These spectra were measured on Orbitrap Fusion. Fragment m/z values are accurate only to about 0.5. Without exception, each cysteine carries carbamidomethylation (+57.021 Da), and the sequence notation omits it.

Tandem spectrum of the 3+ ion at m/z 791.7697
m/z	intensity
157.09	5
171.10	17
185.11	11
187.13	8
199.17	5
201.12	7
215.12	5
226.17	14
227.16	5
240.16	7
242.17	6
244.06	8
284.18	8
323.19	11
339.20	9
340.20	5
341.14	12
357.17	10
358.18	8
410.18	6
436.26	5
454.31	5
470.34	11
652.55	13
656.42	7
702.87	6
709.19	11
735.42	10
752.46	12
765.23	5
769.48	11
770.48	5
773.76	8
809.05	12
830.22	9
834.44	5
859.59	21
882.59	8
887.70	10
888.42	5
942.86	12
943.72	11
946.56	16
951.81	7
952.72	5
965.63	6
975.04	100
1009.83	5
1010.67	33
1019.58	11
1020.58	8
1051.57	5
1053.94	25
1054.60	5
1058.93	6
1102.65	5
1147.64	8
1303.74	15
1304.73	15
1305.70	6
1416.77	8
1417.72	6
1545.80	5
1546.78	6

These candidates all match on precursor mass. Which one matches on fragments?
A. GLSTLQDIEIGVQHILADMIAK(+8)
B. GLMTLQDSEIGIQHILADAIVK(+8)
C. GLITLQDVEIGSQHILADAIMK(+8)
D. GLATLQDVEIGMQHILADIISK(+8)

A (GLSTLQDIEIGVQHILADMIAK(+8)).

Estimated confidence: 99%
Peak labels: y2 = 226.17 | y3 = 339.20 | y4 = 470.34 | y6 = 656.42 | y7 = 769.48 | y8 = 882.59 | y9 = 1019.58 | y10 = 1147.64 | y12 = 1303.74 | y12++ = 652.55 | y13 = 1416.77 | y13++ = 709.19 | y14 = 1545.80 | y15++ = 830.22 | y16++ = 887.70 | y17++ = 951.81 | y20+++ = 735.42 | b2 = 171.10 | b16++ = 859.59 | y7-NH3 = 752.46 | b3-H2O = 240.16 | b4-H2O = 341.14 | b5-H2O = 454.31 | y7 iso1 = 770.48 | y9 iso1 = 1020.58 | y12 iso1 = 1304.73 | y13 iso1 = 1417.72 | y14 iso1 = 1546.78